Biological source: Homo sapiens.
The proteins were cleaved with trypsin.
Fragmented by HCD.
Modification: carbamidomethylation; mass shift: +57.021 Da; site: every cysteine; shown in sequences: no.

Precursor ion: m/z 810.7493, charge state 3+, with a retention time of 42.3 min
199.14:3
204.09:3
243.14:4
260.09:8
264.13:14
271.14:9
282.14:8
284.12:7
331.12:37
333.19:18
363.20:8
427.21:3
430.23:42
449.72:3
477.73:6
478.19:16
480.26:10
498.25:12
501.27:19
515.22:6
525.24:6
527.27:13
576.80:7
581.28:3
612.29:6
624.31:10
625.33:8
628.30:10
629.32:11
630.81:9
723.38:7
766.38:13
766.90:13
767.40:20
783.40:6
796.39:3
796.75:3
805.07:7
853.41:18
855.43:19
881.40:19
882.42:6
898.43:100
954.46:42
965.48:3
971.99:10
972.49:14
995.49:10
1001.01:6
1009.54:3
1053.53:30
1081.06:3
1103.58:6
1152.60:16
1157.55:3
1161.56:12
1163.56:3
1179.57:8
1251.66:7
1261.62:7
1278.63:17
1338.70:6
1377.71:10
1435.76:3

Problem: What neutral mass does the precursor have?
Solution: The neutral mass is 2429.226 Da, from (m/z − 1.00728) × 3.

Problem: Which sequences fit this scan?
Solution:
1. [Carbamyl]-NILDRQDPPSVVVTSHQAPGEK, probability 99%

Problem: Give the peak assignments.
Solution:
* 898.43 = b7
* 954.46 = y9
* 430.23 = y4
* 1053.53 = y10
* 767.40 = y15(2+) isotope
* 501.27 = y5
* 881.40 = b7-NH3
* 853.41 = y8
* 1278.63 = b11
* 1152.60 = y11
* 264.13 = int PPS-H2O
* 766.38 = y7
* 766.90 = y15(2+)
* 527.27 = y10(2+)
* 498.25 = b8(2+)
* 1161.56 = b10-H2O
* 629.32 = y6
* 1377.71 = b12
* 995.49 = b8
* 271.14 = b2
* 630.81 = b11-H2O(2+)
* 1179.57 = b10
* 282.14 = int PPS
* 284.12 = int PGE
* 1261.62 = b11-NH3
* 576.80 = y11(2+)
* 805.07 = precursor-NH3(3+)
* 1251.66 = y12
* 477.73 = y9(2+)
* 612.29 = y6-NH3
* 1001.01 = b18(2+)
* 1338.70 = y13
* 515.22 = int DRQD
* 783.40 = b6
* 243.14 = a2
* 965.48 = b17(2+)
* 427.21 = y8(2+)
* 581.28 = b10-H2O(2+)
* 449.72 = b7(2+)
* 199.14 = int VV
* 1435.76 = y14

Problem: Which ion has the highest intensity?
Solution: Peak m/z 898.43 -> b7: the first 7 residues (NILDRQD), charge 1+.

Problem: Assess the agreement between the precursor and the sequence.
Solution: The theoretical value, m/z 810.7506, yields a relative error of -1.6 ppm.

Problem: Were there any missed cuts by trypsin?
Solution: 1, after R5.

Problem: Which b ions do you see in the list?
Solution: b2, b6, b7, b8, b10, b11, b12, b17 and b18.